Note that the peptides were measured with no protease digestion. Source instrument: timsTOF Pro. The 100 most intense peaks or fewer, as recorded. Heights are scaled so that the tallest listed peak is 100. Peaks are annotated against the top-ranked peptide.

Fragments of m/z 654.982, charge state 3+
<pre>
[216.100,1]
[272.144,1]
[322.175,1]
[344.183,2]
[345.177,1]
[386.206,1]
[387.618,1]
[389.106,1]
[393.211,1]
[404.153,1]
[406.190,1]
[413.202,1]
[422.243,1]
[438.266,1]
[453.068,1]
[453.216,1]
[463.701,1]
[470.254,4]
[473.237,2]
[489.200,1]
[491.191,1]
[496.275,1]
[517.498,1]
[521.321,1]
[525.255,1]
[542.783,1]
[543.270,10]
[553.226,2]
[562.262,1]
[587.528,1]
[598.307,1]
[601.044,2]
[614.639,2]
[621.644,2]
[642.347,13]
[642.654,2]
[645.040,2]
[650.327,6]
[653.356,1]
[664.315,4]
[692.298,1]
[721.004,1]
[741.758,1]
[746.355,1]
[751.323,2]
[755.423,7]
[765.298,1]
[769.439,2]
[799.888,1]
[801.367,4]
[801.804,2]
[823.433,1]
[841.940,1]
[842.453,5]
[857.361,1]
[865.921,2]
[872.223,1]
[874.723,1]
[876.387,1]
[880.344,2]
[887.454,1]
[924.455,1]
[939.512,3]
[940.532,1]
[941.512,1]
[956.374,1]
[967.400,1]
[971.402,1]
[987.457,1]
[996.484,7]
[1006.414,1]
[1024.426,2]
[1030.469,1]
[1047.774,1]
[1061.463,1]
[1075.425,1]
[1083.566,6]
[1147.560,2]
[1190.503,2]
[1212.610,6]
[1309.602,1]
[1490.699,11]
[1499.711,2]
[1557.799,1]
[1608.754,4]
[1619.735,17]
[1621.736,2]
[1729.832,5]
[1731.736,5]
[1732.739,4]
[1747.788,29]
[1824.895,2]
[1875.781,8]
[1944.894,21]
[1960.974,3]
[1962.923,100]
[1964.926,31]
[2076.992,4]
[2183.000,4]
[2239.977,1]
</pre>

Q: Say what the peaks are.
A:
1962.923	precursor
1747.788	y15
1619.735	y14
642.347	y5
1490.699	y13
543.270	y4
755.423	y6
1212.610	y11
1083.566	y10
842.453	y7
664.315	y12++
801.367	y14-H2O++
470.254	y8++
939.512	y8
1024.426	b9
1824.895	b16-NH3
473.237	b4
1190.503	b11-H2O
751.323	b6
598.307	y11-NH3++
272.144	y4++
967.400	b8
1006.414	b9-H2O
1309.602	y12-H2O

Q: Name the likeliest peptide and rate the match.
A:
- SKQEYDESGPSIVHRKC [firm, 99%]

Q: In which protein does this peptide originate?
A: Actin, cytoplasmic 2 (Actg1, P63260), residues 358 to 374 (shared; other genes: 1).

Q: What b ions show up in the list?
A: b4, b6, b8 and b9.

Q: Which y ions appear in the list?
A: y4, y5, y6, y7, y8, y10, y11, y12, y13, y14 and y15.